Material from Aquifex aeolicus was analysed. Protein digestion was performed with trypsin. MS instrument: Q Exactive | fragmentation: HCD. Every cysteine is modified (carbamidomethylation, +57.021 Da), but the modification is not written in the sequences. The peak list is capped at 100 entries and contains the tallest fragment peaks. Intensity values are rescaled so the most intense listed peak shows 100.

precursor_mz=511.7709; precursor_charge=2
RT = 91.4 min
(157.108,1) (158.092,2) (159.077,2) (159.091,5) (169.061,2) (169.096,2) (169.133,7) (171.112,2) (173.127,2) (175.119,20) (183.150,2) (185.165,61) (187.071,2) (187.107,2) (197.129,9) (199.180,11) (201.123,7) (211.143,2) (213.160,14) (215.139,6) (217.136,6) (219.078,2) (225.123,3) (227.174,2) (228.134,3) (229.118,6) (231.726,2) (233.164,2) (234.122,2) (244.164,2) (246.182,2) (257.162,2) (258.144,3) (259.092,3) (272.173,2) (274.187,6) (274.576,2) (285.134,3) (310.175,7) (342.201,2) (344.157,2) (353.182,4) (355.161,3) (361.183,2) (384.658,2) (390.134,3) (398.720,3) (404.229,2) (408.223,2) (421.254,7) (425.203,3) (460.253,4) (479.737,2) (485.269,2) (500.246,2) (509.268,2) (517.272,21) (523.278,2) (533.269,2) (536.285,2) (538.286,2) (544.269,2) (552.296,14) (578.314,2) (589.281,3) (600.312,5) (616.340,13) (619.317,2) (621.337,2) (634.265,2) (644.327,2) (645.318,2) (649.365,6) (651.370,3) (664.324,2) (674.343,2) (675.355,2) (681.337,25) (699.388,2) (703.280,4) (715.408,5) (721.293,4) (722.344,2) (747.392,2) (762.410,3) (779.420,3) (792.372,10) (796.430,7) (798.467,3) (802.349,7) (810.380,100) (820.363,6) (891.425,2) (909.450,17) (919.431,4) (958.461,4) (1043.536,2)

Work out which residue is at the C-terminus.
Residue: arginine (R).

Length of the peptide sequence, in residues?
The peptide has 8 residues.

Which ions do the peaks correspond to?
175.119 is y1+, 274.187 is y2+, 421.254 is y3+, 552.296 is y4+, 681.337 is y5+, 810.380 is y6+, 909.450 is y7+, 213.160 is b2+, 342.201 is b3+, 157.108 is y1-H2O+, 158.092 is y1-NH3+, 257.162 is y2-NH3+, 404.229 is y3-NH3+, 792.372 is y6-H2O+, 185.165 is a2+, 201.123 is VE-CO internal, 229.118 is VE internal, 259.092 is EE internal, 390.134 is EEM internal

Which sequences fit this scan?
LVEEMFVR [99%]
Likely co-fragmented peptide: FHEGYSVVVGVGER, charge 3, m/z 512.26; its peaks: 285.134 is b2+, 361.183 is y3+, 460.253 is y4+, 517.272 is y5+, 616.340 is y6+, 634.265 is b5+, 715.408 is y7+, 721.293 is b6+, 820.363 is b7+, 919.431 is b8+